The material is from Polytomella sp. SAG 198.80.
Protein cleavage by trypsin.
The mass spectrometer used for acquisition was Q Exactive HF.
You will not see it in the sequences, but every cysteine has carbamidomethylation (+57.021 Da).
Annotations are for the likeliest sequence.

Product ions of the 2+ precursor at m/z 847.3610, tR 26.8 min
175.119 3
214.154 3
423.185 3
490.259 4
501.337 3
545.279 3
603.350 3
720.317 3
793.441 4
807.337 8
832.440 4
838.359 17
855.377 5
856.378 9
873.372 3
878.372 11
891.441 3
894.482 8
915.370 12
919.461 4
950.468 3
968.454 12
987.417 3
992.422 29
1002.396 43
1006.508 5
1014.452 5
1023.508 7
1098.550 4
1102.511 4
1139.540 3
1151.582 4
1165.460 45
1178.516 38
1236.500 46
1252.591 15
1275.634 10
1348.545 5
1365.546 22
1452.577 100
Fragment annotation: {"y1": 175.119, "y6": 720.317, "y7": 807.337, "parent-H2O^2": 838.359, "y8": 878.372, "y9": 992.422, "y10": 1178.516}
Call: AEEWWNASSEAEER
Estimated probability: 90%
Modified residues: none
Calculated mass: 1692.7016 Da
Mass error: +3.5 ppm
Bonds covered: 6 of 13
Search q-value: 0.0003